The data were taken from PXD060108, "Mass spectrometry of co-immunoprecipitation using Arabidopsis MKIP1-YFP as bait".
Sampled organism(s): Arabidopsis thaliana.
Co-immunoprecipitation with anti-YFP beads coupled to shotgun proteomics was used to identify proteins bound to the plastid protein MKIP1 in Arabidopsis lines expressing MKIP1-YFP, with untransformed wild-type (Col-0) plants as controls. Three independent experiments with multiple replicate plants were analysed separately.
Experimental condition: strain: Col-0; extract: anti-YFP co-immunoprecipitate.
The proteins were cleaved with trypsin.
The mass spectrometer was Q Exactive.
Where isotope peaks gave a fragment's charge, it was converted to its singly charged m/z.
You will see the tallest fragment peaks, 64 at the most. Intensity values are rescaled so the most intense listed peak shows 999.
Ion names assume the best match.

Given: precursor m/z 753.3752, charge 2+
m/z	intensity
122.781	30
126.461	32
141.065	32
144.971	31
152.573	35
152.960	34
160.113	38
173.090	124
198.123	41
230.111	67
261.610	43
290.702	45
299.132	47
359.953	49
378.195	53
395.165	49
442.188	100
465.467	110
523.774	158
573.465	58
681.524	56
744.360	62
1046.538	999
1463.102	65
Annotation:
378.195: y4+
1046.538: y11+
523.774: y11++
173.090: b2+ +TA
230.111: b3+ +G
442.188: b5-H2O+
744.360: prec-H2O++
Top hit: TAGTEPQSGLSVSGSK [90%]
Molecular formula: C61H104N18O26 | Monoisotopic mass: 1504.7369 Da | Precursor error: -0.7 ppm | Matched intensity: 66% | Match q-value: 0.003 | Source protein: Translation factor GUF1 homolog, chloroplastic (At5g08650, Q9FNM5) | Order not fixed by the main ion series: T1-A2, T4-E5, P6-V12, S13-K16